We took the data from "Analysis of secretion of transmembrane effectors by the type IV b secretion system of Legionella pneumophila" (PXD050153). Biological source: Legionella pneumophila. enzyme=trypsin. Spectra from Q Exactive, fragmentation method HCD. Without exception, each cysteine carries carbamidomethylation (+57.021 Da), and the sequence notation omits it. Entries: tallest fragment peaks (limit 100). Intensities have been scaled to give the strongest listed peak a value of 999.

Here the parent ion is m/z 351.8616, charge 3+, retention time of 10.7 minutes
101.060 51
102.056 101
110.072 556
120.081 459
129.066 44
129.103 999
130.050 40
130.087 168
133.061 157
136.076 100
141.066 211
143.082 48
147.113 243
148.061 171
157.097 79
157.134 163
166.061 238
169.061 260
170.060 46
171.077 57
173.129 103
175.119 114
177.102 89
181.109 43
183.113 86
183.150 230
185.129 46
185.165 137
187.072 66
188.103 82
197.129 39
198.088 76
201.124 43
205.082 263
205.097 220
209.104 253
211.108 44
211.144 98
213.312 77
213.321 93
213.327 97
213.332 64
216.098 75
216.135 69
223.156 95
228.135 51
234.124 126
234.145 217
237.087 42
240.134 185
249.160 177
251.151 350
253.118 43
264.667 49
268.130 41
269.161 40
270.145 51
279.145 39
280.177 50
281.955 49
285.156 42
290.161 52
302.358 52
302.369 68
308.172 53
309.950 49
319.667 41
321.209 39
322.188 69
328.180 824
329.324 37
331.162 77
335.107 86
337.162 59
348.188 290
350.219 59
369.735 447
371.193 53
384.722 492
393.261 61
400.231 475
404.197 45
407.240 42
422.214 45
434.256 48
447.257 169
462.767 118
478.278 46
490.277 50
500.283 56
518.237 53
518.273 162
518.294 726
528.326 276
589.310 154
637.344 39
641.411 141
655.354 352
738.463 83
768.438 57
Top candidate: EGVIHAVNSK
Match confidence: very high
Modified residues: none
Elemental formula: C45H76N14O15
Theoretical neutral mass: 1052.5615 Da
Explained intensity: 46%
Bonds covered: 9 of 9
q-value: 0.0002
Neutral mass: 1052.563 Da
Explained peaks:
| m/z | ion |
|---|---|
| 147.113 | y1 |
| 234.145 | y2 |
| 348.188 | y3 |
| 447.257 | y4 |
| 518.294 | y5 |
| 655.354 | y6 |
| 328.180 | y6^2 |
| 768.438 | y7 |
| 384.722 | y7^2 |
| 434.256 | y8^2 |
| 462.767 | y9^2 |
| 187.072 | b2 |
| 129.103 | y1-H2O |
| 130.087 | y1-NH3 |
| 216.135 | y2-H2O |
| 331.162 | y3-NH3 |
| 500.283 | y5-H2O |
| 637.344 | y6-H2O |
| 319.667 | y6-NH3^2 |
| 169.061 | b2-H2O |
| 268.130 | b3-H2O |
| 518.273 | b5-H2O |
| 589.310 | b6-H2O |
| 102.056 | a1 |
| 285.156 | int. AVN |
| 308.172 | int. HAV |
| 322.188 | int. IHA |
| 350.219 | int. VIH |
| 407.240 | int. GVIH |
| 422.214 | int. HAVN |
| 110.072 | immonium H |